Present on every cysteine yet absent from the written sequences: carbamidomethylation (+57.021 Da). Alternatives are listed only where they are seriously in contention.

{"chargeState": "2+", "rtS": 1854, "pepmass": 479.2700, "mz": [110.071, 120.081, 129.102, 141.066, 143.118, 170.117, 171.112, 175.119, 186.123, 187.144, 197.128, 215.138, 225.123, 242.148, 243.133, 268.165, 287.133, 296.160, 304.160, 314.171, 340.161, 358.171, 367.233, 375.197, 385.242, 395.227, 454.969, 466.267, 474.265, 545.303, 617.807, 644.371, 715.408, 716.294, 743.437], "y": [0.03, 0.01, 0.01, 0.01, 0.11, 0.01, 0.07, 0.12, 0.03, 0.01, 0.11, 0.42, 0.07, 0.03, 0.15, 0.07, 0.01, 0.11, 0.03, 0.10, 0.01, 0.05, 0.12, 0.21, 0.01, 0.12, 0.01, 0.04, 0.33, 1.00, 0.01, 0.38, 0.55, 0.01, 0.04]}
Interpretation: ELAVAVAER, 0.99
Modified residues: none; Elemental formula: C41H72N12O14; Precursor error: -3.8 ppm; Explained intensity: 88%; Backbone bonds with an ion: 7 of 8; From protein: Retinaldehyde-binding protein 1 (RLBP1, P12271); Taxon: Homo sapiens
Peak assignments: 175.119 [y1 +R], 304.160 [y2 +E], 375.197 [y3 +A], 474.265 [y4 +V], 545.303 [y5 +A], 644.371 [y6 +V], 715.408 [y7 +A], 243.133 [b2 +EL], 314.171 [b3 +A], 287.133 [y2-NH3], 358.171 [y3-NH3], 225.123 [b2-H2O], 296.160 [b3-H2O], 395.227 [b4-H2O], 466.267 [b5-H2O], 215.138 [a2], 143.118 [internal-AV-CO], 171.112 [internal-AV], 242.148 [internal-AVA]

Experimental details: The material is from Homo sapiens. Fragmentation was carried out by HCD.